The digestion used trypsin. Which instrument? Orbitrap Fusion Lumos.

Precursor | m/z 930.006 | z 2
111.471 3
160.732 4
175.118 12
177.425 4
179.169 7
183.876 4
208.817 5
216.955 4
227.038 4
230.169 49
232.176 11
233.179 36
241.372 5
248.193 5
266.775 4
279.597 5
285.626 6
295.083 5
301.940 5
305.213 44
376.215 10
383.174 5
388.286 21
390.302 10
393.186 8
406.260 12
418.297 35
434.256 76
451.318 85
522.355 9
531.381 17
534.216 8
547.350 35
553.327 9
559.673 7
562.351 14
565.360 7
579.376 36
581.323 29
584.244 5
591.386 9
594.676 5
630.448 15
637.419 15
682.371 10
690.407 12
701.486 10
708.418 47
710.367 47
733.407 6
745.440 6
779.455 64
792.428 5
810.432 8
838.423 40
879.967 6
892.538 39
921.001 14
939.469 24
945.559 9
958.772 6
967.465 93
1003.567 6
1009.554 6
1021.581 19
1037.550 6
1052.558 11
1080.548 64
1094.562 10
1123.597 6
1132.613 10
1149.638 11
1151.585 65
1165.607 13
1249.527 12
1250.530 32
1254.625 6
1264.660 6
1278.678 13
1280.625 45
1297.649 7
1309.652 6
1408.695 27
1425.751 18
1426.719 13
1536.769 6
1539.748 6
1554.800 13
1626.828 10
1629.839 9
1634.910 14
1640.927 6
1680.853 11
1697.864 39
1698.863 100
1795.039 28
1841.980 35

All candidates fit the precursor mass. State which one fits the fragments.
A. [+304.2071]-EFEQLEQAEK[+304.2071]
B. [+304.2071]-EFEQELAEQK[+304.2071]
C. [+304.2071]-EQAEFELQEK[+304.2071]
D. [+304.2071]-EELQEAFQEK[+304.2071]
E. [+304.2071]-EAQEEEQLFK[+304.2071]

Answer: B

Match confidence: 0.99
Peak identities: intact tag at 305.213, a1 at 406.260, b1 at 434.256, y1 at 451.318, internal FEQE at 534.216, a2 at 553.327, y2-NH3 at 562.351, y2 at 579.376, b2 at 581.323, a3 at 682.371, y3-H2O at 690.407, y3 at 708.418, b3 at 710.367, y4 at 779.455, a4 at 810.432, b4 at 838.423, y5 at 892.538, precursor-H2O²⁺ at 921.001, a5 at 939.469, b5 at 967.465, y6-H2O at 1003.567, y6 at 1021.581, a6 at 1052.558, b6 at 1080.548, a7 at 1123.597, y7-NH3 at 1132.613, y7 at 1149.638, b7 at 1151.585, y8 at 1278.678, b8 at 1280.625, b9 at 1408.695, y9 at 1425.751